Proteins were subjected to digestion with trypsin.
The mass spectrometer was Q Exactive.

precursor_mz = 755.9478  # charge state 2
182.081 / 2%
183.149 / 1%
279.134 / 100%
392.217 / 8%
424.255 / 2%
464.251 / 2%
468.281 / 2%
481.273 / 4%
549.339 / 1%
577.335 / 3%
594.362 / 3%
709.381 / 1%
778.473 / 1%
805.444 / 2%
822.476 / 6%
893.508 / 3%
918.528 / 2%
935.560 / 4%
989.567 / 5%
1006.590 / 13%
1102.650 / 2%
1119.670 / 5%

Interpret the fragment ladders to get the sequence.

The uncharged mass of the precursor at m/z 755.9478 (2+) is 1509.881 Da.

The y ions, taken from the C-terminus, build up from water plus a proton (19.018):
y1 182.081: +163.063 = Y
y2 279.134: +97.053 = P
y3 392.217: +113.083 = L/I
From the last y ion up to MH+: 1118.67 = an open gap

The b series is read from the N-terminus and starts from a proton (1.007):
b? 481.273: +480.266 = an open gap
b? 594.362: +113.089 = L/I
b? 709.381: +115.019 = D
b? 822.476: +113.095 = L/I
b? 935.560: +113.084 = L/I
b? 1006.590: +71.030 = A
b? 1119.670: +113.080 = L/I
Gap from the last b ion to MH+ - H2O: 373.21 = an open gap

These singly charged ions give only part of the sequence: [480.266 Da]LDLLALLPY. Read L as L or I.

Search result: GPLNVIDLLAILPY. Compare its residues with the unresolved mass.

The gap of 480.266 is GPLNV, calculated 480.270.
The whole peptide comes to 1509.881 Da, against 1509.881 measured.

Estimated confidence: 99%
Fragment assignments: {"y1": 182.08, "y2": 279.13, "y3": 392.22, "int PLNV": 424.26, "b5-NH3": 464.25, "b5": 481.27, "b6-NH3": 577.34, "b6": 594.36, "b7": 709.38, "b8-NH3": 805.44, "b8": 822.48, "b9-NH3": 918.53, "b9": 935.56, "b10-NH3": 989.57, "b10": 1006.59, "b11-NH3": 1102.65, "b11": 1119.67}